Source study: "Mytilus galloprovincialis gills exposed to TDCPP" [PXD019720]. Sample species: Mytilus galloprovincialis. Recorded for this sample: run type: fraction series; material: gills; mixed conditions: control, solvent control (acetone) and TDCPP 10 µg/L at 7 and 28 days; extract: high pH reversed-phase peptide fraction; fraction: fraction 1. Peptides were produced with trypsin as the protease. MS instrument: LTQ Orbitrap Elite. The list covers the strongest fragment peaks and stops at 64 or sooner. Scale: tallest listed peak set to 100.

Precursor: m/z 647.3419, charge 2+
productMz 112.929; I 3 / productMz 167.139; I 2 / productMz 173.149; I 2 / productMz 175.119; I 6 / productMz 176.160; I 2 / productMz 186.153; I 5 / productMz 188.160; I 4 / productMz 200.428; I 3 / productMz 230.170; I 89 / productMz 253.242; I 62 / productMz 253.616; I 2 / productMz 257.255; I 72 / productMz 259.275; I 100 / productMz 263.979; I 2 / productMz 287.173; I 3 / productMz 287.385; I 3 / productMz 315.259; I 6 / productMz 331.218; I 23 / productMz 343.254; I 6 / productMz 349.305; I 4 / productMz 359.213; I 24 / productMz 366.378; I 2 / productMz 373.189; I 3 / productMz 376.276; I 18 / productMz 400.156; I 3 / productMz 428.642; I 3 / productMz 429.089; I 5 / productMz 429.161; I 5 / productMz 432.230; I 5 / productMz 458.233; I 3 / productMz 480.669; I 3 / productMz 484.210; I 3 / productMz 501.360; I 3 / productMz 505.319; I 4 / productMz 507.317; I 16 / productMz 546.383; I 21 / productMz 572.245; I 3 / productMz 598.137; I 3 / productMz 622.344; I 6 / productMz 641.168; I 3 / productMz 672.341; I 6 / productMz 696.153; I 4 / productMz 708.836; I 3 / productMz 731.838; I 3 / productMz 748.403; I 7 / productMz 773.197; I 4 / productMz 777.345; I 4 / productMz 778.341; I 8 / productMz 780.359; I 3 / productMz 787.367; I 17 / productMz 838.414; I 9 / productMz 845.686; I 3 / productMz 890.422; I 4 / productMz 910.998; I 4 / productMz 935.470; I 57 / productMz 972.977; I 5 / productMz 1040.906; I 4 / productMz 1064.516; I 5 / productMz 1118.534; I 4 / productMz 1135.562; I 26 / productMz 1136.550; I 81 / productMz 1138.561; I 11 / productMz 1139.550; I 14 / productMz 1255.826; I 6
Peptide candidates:
1. (+229.16)-EPSEDMK(+229.16): 95%
Modifications: a TMT 6/10/11-plex tag on the N-terminus and a TMT 6/10/11-plex tag on K7
Chemical formula: C49[13C]8H94N10[15N]2O19S
Precursor mass error: +0.3 ppm
Intensity explained: 33%
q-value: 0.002
Observed mass: 1292.669 Da
Order taken from the database: S3-E4
Peak labels:
230.170  whole tag
331.218  a1
359.213  b1
376.276  y1
429.161  int PSED
507.317  y2
622.344  y3
672.341  b4
787.367  b5
838.414  y5
935.470  y6